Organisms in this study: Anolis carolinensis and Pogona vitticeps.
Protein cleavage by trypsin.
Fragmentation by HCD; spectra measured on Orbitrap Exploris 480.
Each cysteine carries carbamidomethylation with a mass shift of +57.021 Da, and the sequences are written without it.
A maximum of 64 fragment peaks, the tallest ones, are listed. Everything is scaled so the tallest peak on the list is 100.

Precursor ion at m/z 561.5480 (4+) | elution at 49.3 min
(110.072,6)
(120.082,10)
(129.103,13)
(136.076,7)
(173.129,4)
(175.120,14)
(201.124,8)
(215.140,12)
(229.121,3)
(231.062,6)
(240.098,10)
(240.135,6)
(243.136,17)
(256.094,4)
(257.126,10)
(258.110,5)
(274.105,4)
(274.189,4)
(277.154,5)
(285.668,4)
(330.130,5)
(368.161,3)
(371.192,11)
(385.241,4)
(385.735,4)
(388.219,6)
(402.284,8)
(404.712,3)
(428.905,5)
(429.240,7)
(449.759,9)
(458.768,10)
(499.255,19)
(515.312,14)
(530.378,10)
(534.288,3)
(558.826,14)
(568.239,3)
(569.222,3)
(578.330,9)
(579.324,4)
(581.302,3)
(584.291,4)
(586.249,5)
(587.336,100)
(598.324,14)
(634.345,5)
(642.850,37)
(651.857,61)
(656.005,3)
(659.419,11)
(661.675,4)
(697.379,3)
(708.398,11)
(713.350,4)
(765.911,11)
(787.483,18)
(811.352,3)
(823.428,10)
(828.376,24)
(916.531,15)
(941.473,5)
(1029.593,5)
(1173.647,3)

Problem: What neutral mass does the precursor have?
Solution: 2242.163 Da. Working: subtract the proton mass 1.00728 from the m/z, then multiply by 4.

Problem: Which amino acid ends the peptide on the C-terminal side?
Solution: R, arginine.

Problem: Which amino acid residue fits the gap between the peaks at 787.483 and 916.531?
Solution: The peaks are 129.048 apart, matching glutamate (E) with residue mass 129.043.

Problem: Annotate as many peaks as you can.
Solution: 175.12 is y1 +R, 274.19 is y2 +V, 402.28 is y3 +K, 530.38 is y4 +K, 659.42 is y5 +E, 787.48 is y6 +Q, 916.53 is y7 +E, 458.77 is y7^2+, 515.31 is y8^2+ +L, 558.83 is y9^2+ +S, 1173.65 is y10 +G, 587.34 is y10^2+, 651.86 is y11^2+ +E, 708.40 is y12^2+ +L, 765.91 is y13^2+ +D, 823.43 is y14^2+ +D, 243.14 is b2 +LE, 371.19 is b3 +Q, 499.26 is b4 +Q, 598.32 is b5 +V, 713.35 is b6 +D, 828.38 is b7 +D, 941.47 is b8 +L, 385.24 is y6-18^2+, 385.74 is y6-17^2+, 449.76 is y7-18^2+, 578.33 is y10-18^2+, 642.85 is y11-18^2+, 581.30 is b5-17, 811.35 is b7-17, 215.14 is a2, 173.13 is internal-SL-28, 201.12 is internal-SL, 229.12 is internal-DL, 231.06 is internal-DD, 240.10 is internal-EQ-18, 256.09 is internal-EGS-18, 257.13 is internal-QQ, 258.11 is internal-EQ, 274.11 is internal-EGS, 330.13 is internal-VDD

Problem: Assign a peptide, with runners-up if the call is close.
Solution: LEQQVDDLEGSLEQEKKVR
Estimated confidence: confident, 99%

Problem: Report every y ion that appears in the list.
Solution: y1, y2, y3, y4, y5, y6, y7, y8, y9, y10, y11, y12, y13 and y14.

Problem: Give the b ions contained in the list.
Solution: b2, b3, b4, b5, b6, b7 and b8.